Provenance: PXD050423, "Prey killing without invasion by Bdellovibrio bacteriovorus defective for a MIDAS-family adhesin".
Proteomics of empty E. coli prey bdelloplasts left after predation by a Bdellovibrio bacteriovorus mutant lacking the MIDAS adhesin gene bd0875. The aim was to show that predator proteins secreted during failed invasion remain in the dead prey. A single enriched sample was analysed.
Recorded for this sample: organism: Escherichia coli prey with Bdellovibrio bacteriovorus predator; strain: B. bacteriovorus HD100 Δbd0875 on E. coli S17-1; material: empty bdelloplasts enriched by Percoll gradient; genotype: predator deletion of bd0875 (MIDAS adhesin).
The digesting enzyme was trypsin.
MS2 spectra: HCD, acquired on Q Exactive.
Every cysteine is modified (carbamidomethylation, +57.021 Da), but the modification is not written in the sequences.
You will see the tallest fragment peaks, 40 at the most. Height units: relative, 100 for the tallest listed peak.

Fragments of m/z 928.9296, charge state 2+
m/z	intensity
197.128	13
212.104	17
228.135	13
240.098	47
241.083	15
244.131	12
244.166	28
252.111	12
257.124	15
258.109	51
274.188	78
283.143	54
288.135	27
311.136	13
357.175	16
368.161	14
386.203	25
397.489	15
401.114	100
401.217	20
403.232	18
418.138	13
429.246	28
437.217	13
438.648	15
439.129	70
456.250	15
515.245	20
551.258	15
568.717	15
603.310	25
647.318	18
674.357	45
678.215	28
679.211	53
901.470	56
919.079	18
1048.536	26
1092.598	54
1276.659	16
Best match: QECYDLFVQAAQQEK
Confidence: 0.99
Modified residues: only the fixed ones
Error: +1.9 ppm
Intensity explained: 54%
Cleavages seen: 7 of 14
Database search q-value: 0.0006
Residues whose order the peaks leave open: Q1-E2, D5-L6, V8-Q9, A11-K15
Peak annotations: 228.135 (int VQ) | 240.098 (b2-H2O) | 241.083 (b2-NH3) | 257.124 (int QQ) | 258.109 (b2) | 386.203 (y3-H2O) | 401.114 (b3-NH3) | 418.138 (b3) | 439.129 (int CYD) | 515.245 (y4-NH3) | 603.310 (y5) | 674.357 (y6) | 678.215 (b5-H2O) | 679.211 (b5-NH3) | 901.470 (y8) | 1048.536 (y9) | 1276.659 (y11)